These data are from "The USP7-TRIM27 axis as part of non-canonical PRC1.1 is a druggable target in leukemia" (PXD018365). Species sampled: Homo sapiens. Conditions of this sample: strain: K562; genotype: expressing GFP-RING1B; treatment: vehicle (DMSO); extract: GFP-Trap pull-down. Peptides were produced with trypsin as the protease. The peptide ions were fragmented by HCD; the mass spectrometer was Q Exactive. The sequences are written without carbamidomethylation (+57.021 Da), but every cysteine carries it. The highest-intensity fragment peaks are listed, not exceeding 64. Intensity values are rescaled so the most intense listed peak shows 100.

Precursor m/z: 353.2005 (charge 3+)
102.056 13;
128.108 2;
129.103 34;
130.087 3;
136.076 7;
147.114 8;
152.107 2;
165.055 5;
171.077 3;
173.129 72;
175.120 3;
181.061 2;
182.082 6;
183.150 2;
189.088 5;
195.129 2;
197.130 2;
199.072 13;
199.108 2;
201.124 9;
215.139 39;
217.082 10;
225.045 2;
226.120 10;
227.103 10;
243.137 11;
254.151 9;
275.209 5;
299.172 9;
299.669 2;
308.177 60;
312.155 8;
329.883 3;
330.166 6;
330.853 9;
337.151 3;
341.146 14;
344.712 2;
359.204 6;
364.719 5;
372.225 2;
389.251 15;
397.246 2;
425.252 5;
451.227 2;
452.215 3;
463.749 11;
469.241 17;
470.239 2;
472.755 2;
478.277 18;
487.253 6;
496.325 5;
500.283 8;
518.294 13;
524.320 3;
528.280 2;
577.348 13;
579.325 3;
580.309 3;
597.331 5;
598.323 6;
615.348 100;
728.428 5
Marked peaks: 102.056 -> imm. E, 129.103 -> y1-H2O, 130.087 -> y1-NH3, 147.114 -> y1, 173.129 -> int SL-CO, 189.088 -> int ES-CO, 195.129 -> y3²⁺, 199.072 -> int ES-H2O, 199.108 -> int PE-CO, 201.124 -> int SL, 215.139 -> a2, 217.082 -> int ES, 227.103 -> int PE, 243.137 -> b2, 275.209 -> y2, 299.172 -> y5-H2O²⁺, 299.669 -> y5-NH3²⁺, 308.177 -> y5²⁺, 312.155 -> b3-H2O, 330.166 -> b3, 341.146 -> int PEN, 364.719 -> y6²⁺, 372.225 -> y3-NH3, 389.251 -> y3, 463.749 -> y8-H2O²⁺, 469.241 -> int PENK, 472.755 -> y8²⁺, 500.283 -> y4-H2O, 518.294 -> y4, 597.331 -> y5-H2O, 598.323 -> y5-NH3, 615.348 -> y5, 728.428 -> y6
Proposed peptides: {"LESLPENKK": "secure, 99%"}
Modified residues: none; Molecular formula: C46H80N12O16; Calculated mass: 1056.5815 Da; Precursor mass error: -1.7 ppm; Share of listed intensity explained: 79%; Bond coverage: 8 of 8; Protein match: Lysine-specific demethylase 2B (KDM2B, Q8NHM5); Taxon: Homo sapiens